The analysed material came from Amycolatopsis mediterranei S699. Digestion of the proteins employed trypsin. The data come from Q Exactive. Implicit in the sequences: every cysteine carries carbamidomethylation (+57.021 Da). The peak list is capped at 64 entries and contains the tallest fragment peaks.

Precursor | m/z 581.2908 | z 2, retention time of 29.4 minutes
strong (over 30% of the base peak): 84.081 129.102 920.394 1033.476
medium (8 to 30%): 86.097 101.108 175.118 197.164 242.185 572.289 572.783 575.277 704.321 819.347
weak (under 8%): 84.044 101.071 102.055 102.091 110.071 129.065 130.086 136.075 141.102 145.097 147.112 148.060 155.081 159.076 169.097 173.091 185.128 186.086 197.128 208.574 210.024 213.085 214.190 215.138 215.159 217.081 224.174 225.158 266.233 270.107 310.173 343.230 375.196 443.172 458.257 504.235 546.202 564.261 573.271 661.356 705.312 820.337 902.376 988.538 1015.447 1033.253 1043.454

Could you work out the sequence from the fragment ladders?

Precursor m/z 581.2908, charge 2+, neutral mass 1160.567 Da.

We read the y series from the C-terminus, starting from water plus a proton (19.018):
y1 175.118: +156.100 = R
y3 375.196: +200.078 = possibly A + E (order not shown)
y4 504.235: +129.039 = E
y5 575.277: +71.042 = A
y6 704.321: +129.044 = E
y7 819.347: +115.026 = D
y8 920.394: +101.047 = T
y9 1033.476: +113.082 = L/I
Gap between the last y ion and the whole peptide (MH+): 128.10 = K

In the b series, reading runs from the N-terminus and begins at a proton (1.007):
b2 242.185: +241.178 = possibly K + L/I (order not shown)
b3 343.230: +101.045 = T
b4 458.257: +115.027 = D

Partial sequence: KLTDEAE[200.078 Da]R. Each L may be isoleucine.

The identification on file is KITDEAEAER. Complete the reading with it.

- AE: calculated 200.080, observed 200.078
The whole peptide comes to 1160.567 Da, against 1160.567 measured.

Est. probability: 0.99
Annotated peaks: 175.118 (y1 +R); 375.196 (y3 +AE); 504.235 (y4 +E); 575.277 (y5 +A); 704.321 (y6 +E); 819.347 (y7 +D); 920.394 (y8 +T); 1033.476 (y9 +I); 242.185 (b2 +KI); 343.230 (b3 +T); 458.257 (b4 +D); 902.376 (y8-H2O); 224.174 (b2-H2O); 225.158 (b2-NH3); 101.108 (a1); 214.190 (a2); 572.289 (p-H2O²⁺); 572.783 (p-NH3²⁺); 197.128 (int. IT-H2O); 215.138 (int. IT); 217.081 (int. TD); 84.044 (E-H2O immonium); 84.081 (K-NH3 immonium); 86.097 (L/I immonium); 102.055 (E immonium)